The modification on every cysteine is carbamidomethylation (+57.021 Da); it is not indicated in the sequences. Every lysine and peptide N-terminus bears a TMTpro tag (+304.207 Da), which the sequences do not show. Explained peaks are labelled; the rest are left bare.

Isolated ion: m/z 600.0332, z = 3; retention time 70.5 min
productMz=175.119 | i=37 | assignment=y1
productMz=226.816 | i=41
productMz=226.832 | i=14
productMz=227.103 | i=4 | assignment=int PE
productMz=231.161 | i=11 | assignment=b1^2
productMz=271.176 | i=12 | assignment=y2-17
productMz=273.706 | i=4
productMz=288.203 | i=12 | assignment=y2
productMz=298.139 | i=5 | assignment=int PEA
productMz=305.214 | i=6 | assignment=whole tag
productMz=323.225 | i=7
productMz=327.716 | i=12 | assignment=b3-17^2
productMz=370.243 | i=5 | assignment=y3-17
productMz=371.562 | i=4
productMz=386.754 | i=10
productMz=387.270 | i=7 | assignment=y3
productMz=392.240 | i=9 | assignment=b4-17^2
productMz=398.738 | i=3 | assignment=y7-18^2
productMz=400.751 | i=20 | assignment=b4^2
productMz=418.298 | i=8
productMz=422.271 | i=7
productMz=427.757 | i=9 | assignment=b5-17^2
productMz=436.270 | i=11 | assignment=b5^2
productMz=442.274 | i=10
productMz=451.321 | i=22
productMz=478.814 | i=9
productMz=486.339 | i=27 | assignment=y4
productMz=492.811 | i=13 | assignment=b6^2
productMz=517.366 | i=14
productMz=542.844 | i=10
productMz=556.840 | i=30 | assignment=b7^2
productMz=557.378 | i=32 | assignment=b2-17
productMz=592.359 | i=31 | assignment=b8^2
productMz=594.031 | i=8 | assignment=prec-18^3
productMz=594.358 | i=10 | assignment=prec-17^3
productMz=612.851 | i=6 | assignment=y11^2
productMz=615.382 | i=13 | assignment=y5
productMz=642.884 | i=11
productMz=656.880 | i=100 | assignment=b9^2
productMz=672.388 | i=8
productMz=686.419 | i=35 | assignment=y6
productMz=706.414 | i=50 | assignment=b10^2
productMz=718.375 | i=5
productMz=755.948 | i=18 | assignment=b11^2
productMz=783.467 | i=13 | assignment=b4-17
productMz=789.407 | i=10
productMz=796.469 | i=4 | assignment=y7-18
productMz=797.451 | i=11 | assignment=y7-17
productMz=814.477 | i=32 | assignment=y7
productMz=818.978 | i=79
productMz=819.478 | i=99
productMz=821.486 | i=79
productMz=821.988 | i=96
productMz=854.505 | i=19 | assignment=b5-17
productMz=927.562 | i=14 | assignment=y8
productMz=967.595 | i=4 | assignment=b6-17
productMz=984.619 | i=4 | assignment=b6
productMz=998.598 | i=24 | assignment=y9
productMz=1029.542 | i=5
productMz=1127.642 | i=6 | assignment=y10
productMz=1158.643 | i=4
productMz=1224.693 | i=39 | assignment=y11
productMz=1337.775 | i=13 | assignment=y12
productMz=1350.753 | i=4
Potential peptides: {"RLPEALQAEVVLR": "99%"}
PTMs: only the fixed ones
Chemical formula: C74[13C]7H141N21[15N]2O22
Calculated mass: 1797.0797 Da
Bonds covered: 12 of 12
Observed mass: 1797.078 Da

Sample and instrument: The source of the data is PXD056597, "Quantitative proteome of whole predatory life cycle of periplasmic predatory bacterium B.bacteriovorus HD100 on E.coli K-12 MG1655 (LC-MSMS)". The biological source of the sample is Bdellovibrio bacteriovorus HD100. Sample conditions: strain: HD100 and K-12 MG1655; material: cell pellet; genotype: wild type; medium: Ca/HEPES buffer. Proteolysis: trypsin. The experiment used Orbitrap Fusion Lumos as its mass spectrometer.